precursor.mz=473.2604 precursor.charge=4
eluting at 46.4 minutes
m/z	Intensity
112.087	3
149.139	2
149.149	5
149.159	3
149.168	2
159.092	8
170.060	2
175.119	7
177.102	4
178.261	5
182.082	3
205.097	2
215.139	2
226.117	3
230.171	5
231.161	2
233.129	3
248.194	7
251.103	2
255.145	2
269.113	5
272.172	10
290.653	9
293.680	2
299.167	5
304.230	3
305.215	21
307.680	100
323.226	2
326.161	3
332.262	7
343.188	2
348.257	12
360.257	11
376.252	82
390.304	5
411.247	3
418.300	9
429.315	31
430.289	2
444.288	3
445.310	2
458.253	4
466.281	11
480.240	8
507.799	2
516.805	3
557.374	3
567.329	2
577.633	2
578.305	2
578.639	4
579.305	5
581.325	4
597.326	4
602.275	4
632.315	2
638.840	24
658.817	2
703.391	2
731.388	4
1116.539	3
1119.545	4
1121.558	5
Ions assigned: {"Imm-R-NH3": 112.087, "Imm-W": 159.092, "y1": 175.119, "b1++": 231.161, "y2-NH3": 255.145, "y2": 272.172, "y4-NH3++": 299.167, "intact tag": 305.215, "y4++": 307.680, "internal WR": 343.188, "y3-NH3": 411.247, "b5++": 466.281, "y7++": 480.240, "b6-H2O++": 507.799, "b6++": 516.805, "b2-NH3": 557.374, "b7++": 581.325, "y4-NH3": 597.326, "y9++": 602.275, "b8++": 638.840, "y10++": 658.817}
Sequences that fit:
* (+304.21)-RLIEDTEDWRPR - 0.99
Modifications: a TMTpro tag on the N-terminus
Mass error: +2.4 ppm
From protein: PDZ and LIM domain protein 5 (Pdlim5, Q8CI51)
Location: 263-274

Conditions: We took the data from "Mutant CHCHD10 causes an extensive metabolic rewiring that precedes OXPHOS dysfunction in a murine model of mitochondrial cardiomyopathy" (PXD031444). Taxon: Mus musculus. The sample: material: heart. Protease: trypsin. Acquisition: HCD on Orbitrap Fusion Lumos.